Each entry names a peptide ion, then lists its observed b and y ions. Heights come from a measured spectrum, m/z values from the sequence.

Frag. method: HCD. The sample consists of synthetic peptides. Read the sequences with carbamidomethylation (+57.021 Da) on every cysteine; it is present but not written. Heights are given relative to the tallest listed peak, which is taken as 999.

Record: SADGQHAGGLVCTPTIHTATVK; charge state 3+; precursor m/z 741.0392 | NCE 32
(147.113,190) [y1+] (159.076,90) [b2+]
(246.181,80) [y2+] (274.103,50) [b3+]
(328.690,60) [y6++] (347.229,40) [y3+]
(385.232,50) [y7++] (418.266,50) [y4+]
(435.756,50) [y8++] (484.282,370) [y9++]
(519.314,160) [y5+] (534.806,40) [y10++]
(596.242,40) [b6+] (656.373,280) [y6+]
(667.279,80) [b7+] (769.457,130) [y7+]
(781.322,110) [b9+] (870.504,120) [y8+]
(894.406,250) [b10+] (967.557,999) [y9+]
(993.475,160) [b11+] (1068.605,190) [y10+]
(1228.635,140) [y11+] (1254.553,40) [b13+]

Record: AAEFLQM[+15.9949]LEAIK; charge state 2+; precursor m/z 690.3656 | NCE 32
(143.081,979) [b2+] (147.113,529) [y1+]
(260.197,210) [y2+] (272.124,999) [b3+]
(331.234,410) [y3+] (419.193,310) [b4+]
(424.731,100) [y7++] (460.277,290) [y4+]
(481.273,140) [y8++] (532.277,100) [b5+]
(554.807,100) [y9++] (573.361,270) [y5+]
(660.335,50) [b6+] (720.396,490) [y6+]
(807.371,40) [b7+] (848.455,839) [y7+]
(920.455,30) [b8+] (961.539,729) [y8+]
(1049.497,40) [b9+] (1108.607,430) [y9+]
(1120.534,30) [b10+] (1237.650,140) [y10+]

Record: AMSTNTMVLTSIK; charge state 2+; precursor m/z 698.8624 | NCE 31
(147.113,393) [y1+] (203.085,901) [b2+]
(260.197,131) [y2+] (290.117,262) [b3+]
(347.229,442) [y3+] (391.165,33) [b4+]
(448.277,639) [y4+] (505.208,33) [b5+]
(554.308,33) [y10++] (561.361,737) [y5+]
(606.255,33) [b6+] (660.429,655) [y6+]
(663.344,131) [y12++] (791.470,819) [y7+]
(836.364,16) [b8+] (892.517,802) [y8+]
(1006.560,999) [y9+] (1107.608,459) [y10+]
(1137.528,49) [b11+] (1194.640,950) [y11+]

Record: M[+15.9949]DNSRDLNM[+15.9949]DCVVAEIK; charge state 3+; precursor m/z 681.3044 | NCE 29
(147.113,539) [y1+] (260.197,809) [y2+]
(263.070,340) [b2+] (368.140,130) [b6++]
(377.113,170) [b3+] (389.239,150) [y3+]
(409.726,60) [y7++] (424.682,40) [b7++]
(460.277,659) [y4+] (481.703,290) [b8++]
(540.757,110) [y9++] (555.221,160) [b9++]
(559.345,999) [y5+] (597.778,60) [y10++]
(612.735,280) [b10++] (620.246,80) [b5+]
(658.413,609) [y6+] (692.750,120) [b11++]
(735.273,240) [b6+] (742.284,80) [b12++]
(789.884,90) [y13++] (791.818,30) [b13++]
(818.444,460) [y7+] (833.400,210) [y14++]
(848.357,360) [b7+] (890.422,310) [y15++]
(933.471,509) [y8+] (947.935,170) [y16++]
(962.400,420) [b8+] (1080.506,140) [y9+]
(1109.435,40) [b9+] (1194.549,50) [y10+]
(1224.462,50) [b10+]

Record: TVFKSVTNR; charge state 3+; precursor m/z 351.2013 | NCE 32
(175.119,220) [y1+] (201.123,60) [b2+]
(289.162,50) [y2+] (352.706,70) [y6++]
(390.210,180) [y3+] (426.240,20) [y7++]
(489.278,140) [y4+] (576.310,999) [y5+]
(704.405,170) [y6+] (851.473,20) [y7+]

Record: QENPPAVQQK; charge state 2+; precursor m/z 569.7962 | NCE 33
(147.113,140) [y1+] (258.108,250) [b2+]
(275.171,80) [y2+] (372.151,90) [b3+]
(384.224,290) [y7++] (502.298,100) [y4+]
(573.336,70) [y5+] (670.388,639) [y6+]
(767.441,999) [y7+] (881.484,300) [y8+]
(1010.527,70) [y9+]

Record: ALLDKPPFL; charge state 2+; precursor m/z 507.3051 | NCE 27
(132.102,130) [y1+] (185.128,999) [b2+]
(279.170,30) [y2+] (298.213,90) [b3+]
(319.697,20) [b6++] (368.224,90) [b7++]
(376.223,20) [y3+] (413.239,30) [b4+]
(415.245,270) [y7++] (471.787,70) [y8++]
(473.276,829) [y4+] (541.334,10) [b5+]
(601.371,160) [y5+] (638.387,30) [b6+]
(716.398,539) [y6+] (829.482,959) [y7+]
(882.508,60) [b8+] (942.566,10) [y8+]

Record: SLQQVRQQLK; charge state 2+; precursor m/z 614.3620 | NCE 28
(147.113,549) [y1+] (201.123,340) [b2+]
(260.197,320) [y2+] (329.182,210) [b3+]
(420.738,70) [b7++] (450.275,100) [y7++]
(457.241,160) [b4+] (484.767,290) [b8++]
(514.304,999) [y8++] (516.314,70) [y4+]
(541.309,120) [b9++] (556.309,70) [b5+]
(570.846,140) [y9++] (672.415,509) [y5+]
(712.410,160) [b6+] (771.484,300) [y6+]
(840.469,220) [b7+] (899.542,609) [y7+]
(968.527,719) [b8+] (1027.601,500) [y8+]
(1081.611,739) [b9+]

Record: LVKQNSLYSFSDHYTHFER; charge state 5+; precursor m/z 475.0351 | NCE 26
(175.119,80) [y1+] (213.160,130) [b2+]
(226.119,20) [y3++] (294.648,20) [y4++]
(304.162,20) [y2+] (330.491,20) [y7+++]
(335.698,100) [b6++] (368.833,20) [y8+++]
(397.844,50) [y9+++] (426.704,20) [y6++]
(446.867,150) [y10+++] (451.230,110) [y3+]
(475.878,240) [y11+++] (495.233,300) [y7++]
(530.232,300) [y12+++] (552.747,220) [y8++]
(596.263,689) [y9++] (669.797,679) [y10++]
(670.388,120) [b6+] (689.337,270) [y5+]
(713.313,999) [y11++] (783.472,20) [b7+]
(794.844,300) [y12++] (852.400,160) [y6+]
(989.459,20) [y7+] (1104.486,20) [y8+]

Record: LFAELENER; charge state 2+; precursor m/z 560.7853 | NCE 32
(175.119,80) [y1+] (261.160,410) [b2+]
(304.162,20) [y2+] (330.669,10) [y5++]
(332.197,90) [b3+] (418.204,110) [y3+]
(461.239,40) [b4+] (504.243,20) [y8++]
(547.247,200) [y4+] (660.331,330) [y5+]
(789.374,290) [y6+] (860.411,999) [y7+]
(1007.479,150) [y8+]

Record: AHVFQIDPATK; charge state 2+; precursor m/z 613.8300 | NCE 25
(147.113,50) [y1+] (209.103,999) [b2+]
(248.160,100) [y2+] (308.172,729) [b3+]
(319.198,10) [y3+] (416.250,939) [y4+]
(454.735,20) [b8++] (455.240,100) [b4+]
(531.277,90) [y5+] (540.777,10) [b10++]
(578.311,190) [y10++] (583.299,110) [b5+]
(644.361,90) [y6+] (696.383,70) [b6+]
(772.420,100) [y7+] (811.410,340) [b7+]
(919.488,430) [y8+] (979.500,30) [b9+]
(1018.557,400) [y9+] (1080.547,20) [b10+]

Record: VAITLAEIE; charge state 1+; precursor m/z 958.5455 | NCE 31
(148.060,67) [y1+] (171.113,146) [b2+]
(261.145,180) [y2+] (284.197,326) [b3+]
(385.245,999) [b4+] (390.187,34) [y3+]
(461.224,22) [y4+] (498.329,303) [b5+]
(569.366,370) [b6+] (574.308,45) [y5+]
(698.408,449) [b7+] (811.492,45) [b8+]